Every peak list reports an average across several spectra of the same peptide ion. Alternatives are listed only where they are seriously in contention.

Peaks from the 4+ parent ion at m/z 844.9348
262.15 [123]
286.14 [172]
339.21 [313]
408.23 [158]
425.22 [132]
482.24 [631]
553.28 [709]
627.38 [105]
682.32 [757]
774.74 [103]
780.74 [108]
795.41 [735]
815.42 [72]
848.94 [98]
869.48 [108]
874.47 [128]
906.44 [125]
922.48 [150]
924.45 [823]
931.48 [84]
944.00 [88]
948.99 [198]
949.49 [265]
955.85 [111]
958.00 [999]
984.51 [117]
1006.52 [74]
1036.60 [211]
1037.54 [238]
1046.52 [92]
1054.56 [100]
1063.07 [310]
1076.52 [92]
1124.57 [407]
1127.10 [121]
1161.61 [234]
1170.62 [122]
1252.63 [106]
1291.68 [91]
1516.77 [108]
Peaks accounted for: {"y2 +SR": 262.15, "y3 +Y": 425.22, "y4 +G": 482.24, "y5 +A": 553.28, "y6 +E": 682.32, "y7 +L": 795.41, "y8 +E": 924.45, "y9 +L": 1037.54, "y10 +S": 1124.57, "y11 +Q": 1252.63, "b3 +EGV": 286.14, "b8": 869.48, "b9 +N(deam)": 984.51, "b15²⁺": 848.94, "b16²⁺ +F": 922.48, "b17²⁺ +A": 958.00, "b18²⁺ +P": 1006.52, "b19²⁺ +L": 1063.07, "b20²⁺ +Q": 1127.10, "b21²⁺ +S": 1170.62, "b21³⁺": 780.74, "b23²⁺ +LE": 1291.68, "y8-H2O": 906.44, "y14-NH3": 1516.77, "b17-H2O²⁺": 948.99, "b17-NH3²⁺": 949.49, "b19-NH3²⁺": 1054.56, "b21-H2O²⁺": 1161.61, "internal PLQ": 339.21}
Rank 1: EGVINKDIN(deam)GVVRWDFAPLQSLELEAGYSR, probability 95%
Molecular formula: C151H234N40O48
Monoisotopic mass: 3375.7099 Da
Intensity explained: 87%
Cleavages seen: 17 of 29
Protein: Ferrienterobactin receptor (fepA, P05825)
Protein positions: 248-277
Species: Escherichia coli
Order not shown by the fragments: E1-V3, I4-I8, G10-D15, S29-R30

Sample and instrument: Origin (species): Escherichia coli. The peptide ions were fragmented by HCD.